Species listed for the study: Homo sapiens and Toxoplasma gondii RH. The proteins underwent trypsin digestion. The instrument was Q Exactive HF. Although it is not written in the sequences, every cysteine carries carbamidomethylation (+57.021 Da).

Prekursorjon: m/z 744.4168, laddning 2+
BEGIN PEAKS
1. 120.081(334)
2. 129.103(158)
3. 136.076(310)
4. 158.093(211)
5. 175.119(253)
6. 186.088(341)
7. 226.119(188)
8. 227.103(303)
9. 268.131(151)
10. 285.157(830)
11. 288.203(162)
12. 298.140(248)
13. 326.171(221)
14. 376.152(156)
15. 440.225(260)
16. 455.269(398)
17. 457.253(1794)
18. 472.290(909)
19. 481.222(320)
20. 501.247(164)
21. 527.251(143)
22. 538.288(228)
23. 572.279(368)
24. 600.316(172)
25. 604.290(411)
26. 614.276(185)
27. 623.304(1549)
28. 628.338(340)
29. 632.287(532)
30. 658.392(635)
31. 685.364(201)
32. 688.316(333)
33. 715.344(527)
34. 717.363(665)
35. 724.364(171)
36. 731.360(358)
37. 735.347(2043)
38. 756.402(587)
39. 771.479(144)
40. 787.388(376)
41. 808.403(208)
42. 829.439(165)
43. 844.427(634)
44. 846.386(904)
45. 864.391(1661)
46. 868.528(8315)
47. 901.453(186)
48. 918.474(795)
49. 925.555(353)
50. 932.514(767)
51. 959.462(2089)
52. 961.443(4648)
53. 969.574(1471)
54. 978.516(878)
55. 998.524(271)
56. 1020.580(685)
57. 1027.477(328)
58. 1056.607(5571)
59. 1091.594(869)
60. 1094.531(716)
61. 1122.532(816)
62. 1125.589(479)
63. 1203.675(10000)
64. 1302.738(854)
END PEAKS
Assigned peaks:
y1	175.119
y2	288.203
y4	472.290
y6	658.392
y7	771.479
y8	868.528
y9	969.574
y10	1056.607
y11	1203.675
y12	1302.738
b2	186.088
b3	285.157
b7	717.363
b3-NH3	268.131
b5-H2O	501.247
b10-H2O	998.524
a2	158.093
F immonium	120.081
Top hit: NAVFSTPLSVPSLR [99%]
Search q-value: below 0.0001
From protein: Uncharacterized protein (BN1205_038190, A0A125YSL9)
Residues: 517-530
Neutral mass: 1486.819 Da
Order not shown by the fragments: N1-A2, S9-V10, P11-S12